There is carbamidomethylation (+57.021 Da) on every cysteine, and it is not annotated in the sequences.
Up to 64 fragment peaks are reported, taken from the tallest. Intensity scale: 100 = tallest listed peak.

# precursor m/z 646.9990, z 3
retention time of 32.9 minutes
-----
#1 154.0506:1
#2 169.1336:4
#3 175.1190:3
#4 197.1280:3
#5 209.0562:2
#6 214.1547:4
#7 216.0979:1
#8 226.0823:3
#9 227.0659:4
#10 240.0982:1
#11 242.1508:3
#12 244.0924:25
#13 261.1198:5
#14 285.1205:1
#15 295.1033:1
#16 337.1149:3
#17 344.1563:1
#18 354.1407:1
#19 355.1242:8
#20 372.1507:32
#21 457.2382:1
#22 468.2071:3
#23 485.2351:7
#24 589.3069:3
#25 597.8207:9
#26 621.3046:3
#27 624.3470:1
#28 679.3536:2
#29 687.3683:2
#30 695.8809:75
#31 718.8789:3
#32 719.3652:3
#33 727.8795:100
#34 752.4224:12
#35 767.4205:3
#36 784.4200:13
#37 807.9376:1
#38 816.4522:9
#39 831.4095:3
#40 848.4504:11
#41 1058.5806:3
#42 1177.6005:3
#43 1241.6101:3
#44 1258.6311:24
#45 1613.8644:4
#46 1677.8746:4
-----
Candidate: DQQLPVPSSRPAGAM(+15.99)VNR - highly likely, 90%
Modified residues: oxidation on M15
Molecular formula: C80H135N27O27S
Theoretical neutral mass: 1937.9741 Da
Matched intensity: 90%
Species: Sordaria macrospora
Precursor neutral mass: 1937.975 Da
Order taken from the database: D1-Q2, P7-R10, P11-N17
Fragment matches:
| m/z | ion |
|---|---|
| 169.1336 | internal PV-CO |
| 175.1190 | y1 |
| 197.1280 | internal PV |
| 214.1547 | internal QL-CO |
| 216.0979 | a2 |
| 226.0823 | b2-H2O |
| 227.0659 | b2-NH3 |
| 242.1508 | internal QL |
| 244.0924 | b2 |
| 344.1563 | a3 |
| 354.1407 | b3-H2O |
| 355.1242 | b3-NH3 |
| 372.1507 | b3 |
| 457.2382 | a4 |
| 468.2071 | b4-NH3 |
| 485.2351 | b4 |
| 621.3046 | y12-NH3²⁺ |
| 624.3470 | internal PVPSSR |
| 679.3536 | y13²⁺ |
| 695.8809 | y14-CH4SO²⁺ |
| 718.8789 | y14-H2O²⁺ |
| 719.3652 | y14-NH3²⁺ |
| 727.8795 | y14²⁺ |
| 752.4224 | y15-CH4SO²⁺ |
| 767.4205 | y8-CH4SO |
| 784.4200 | y15²⁺ |
| 816.4522 | y16-CH4SO²⁺ |
| 831.4095 | y8 |
| 848.4504 | y16²⁺ |
| 1241.6101 | y12-NH3 |
| 1258.6311 | y12 |
| 1677.8746 | y16-H2O |

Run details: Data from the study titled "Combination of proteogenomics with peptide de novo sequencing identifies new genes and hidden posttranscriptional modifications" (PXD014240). The sample analysed here came from Sordaria macrospora. Sample conditions: strain: R19027 (wild type); genotype: wild type; genome: PRJNA391581; material: mycelium; time: 7 days; medium: BMM liquid medium; method: trypsin digestion, pH 8. Proteins were cut into peptides with trypsin.